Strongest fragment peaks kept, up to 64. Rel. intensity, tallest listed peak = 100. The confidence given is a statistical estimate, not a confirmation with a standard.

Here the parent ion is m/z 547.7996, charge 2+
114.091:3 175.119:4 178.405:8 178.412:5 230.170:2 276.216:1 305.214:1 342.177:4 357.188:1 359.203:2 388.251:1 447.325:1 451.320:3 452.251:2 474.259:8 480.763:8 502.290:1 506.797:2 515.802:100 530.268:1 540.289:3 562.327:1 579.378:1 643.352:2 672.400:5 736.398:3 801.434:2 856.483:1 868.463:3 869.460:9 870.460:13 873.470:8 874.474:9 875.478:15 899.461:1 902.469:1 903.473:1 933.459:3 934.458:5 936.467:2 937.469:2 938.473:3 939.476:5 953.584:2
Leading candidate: (+304.21)-M(+15.99)LGNPSR
Assignment confidence: probable
PTMs: a TMTpro tag on the N-terminus and oxidation on M1
Molecular formula: C39[13C]7H80N12[15N]2O14S
Bond coverage: 4 of 6
Protein: Peptidyl-prolyl cis-trans isomerase FKBP8 (FKBP8, Q14318)
Position in protein: 367-373
Residues whose order the peaks leave open: G3-N4, P5-S6
Assignments: 175.119 -> y1, 305.214 -> cleaved tag, 342.177 -> y3-NH3, 359.203 -> y3, 452.251 -> b1, 515.802 -> precursor-CH4SO(2+), 530.268 -> y5, 643.352 -> y6, 672.400 -> b4-CH4SO, 736.398 -> b4, 856.483 -> b6-CH4SO, 902.469 -> b6-H2O

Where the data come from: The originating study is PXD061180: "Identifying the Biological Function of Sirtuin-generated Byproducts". The sample was sourced from Homo sapiens. Digested with trypsin. MS2 spectra: HCD, acquired on Orbitrap Fusion Lumos.